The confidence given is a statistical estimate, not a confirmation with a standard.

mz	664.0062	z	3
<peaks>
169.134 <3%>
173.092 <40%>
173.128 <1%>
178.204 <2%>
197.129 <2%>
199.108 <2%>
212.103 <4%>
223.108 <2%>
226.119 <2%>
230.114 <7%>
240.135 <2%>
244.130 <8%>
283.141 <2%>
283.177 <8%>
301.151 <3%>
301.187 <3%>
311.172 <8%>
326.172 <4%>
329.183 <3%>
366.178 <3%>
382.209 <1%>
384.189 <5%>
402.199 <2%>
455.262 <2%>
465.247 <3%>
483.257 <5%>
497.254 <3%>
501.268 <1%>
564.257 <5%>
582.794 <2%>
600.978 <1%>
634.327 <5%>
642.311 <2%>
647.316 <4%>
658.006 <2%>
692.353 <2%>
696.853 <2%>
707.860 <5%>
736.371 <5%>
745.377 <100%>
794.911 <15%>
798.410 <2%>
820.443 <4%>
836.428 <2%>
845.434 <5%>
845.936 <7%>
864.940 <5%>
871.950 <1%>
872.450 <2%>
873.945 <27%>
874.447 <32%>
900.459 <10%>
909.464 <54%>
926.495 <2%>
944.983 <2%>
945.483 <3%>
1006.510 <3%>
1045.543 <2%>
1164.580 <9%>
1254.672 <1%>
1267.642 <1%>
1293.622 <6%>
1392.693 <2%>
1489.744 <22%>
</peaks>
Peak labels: [(223.108, "y2 +FG"), (564.257, "y5 +HGF"), (692.353, "y6 +K"), (820.443, "y7 +K"), (1006.510, "y9 +GE"), (1164.580, "y11 +GT"), (582.794, "y11^2"), (1293.622, "y12 +E"), (647.316, "y12^2"), (1392.693, "y13 +V"), (696.853, "y13^2"), (1489.744, "y14 +P"), (745.377, "y14^2"), (794.911, "y15^2 +V"), (845.434, "y16^2 +T"), (873.945, "y17^2 +G"), (909.464, "y18^2 +A"), (944.983, "y19^2 +A"), (173.092, "b2 +TA"), (244.130, "b3 +A"), (301.151, "b4 +G"), (402.199, "b5 +T"), (501.268, "b6 +V"), (736.371, "y14-18^2"), (836.428, "y16-18^2"), (864.940, "y17-18^2"), (900.459, "y18-18^2"), (226.119, "b3-18"), (283.141, "b4-18"), (384.189, "b5-18"), (483.257, "b6-18"), (658.006, "precursor-18^3"), (169.134, "internal VP-28"), (197.129, "internal VP"), (212.103, "internal AGT-18"), (230.114, "internal AGT"), (326.172, "internal PVE"), (329.183, "internal AGTV"), (845.936, "y16^2 13C"), (874.447, "y17^2 13C"), (945.483, "y19^2 13C")]
Rank 1: TAAGTVPVEGTGEKKHGFFG [99%]
Mods: none; Mass error: +0.6 ppm; Share of listed intensity explained: 87%; Bond coverage: 14 of 19; Organism: Physcomitrium patens

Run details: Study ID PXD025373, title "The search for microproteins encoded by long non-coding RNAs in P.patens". Material from Physcomitrium patens was analysed. The samples were not digested with a protease. The instrument in this experiment was Q Exactive HF; ions were fragmented by HCD.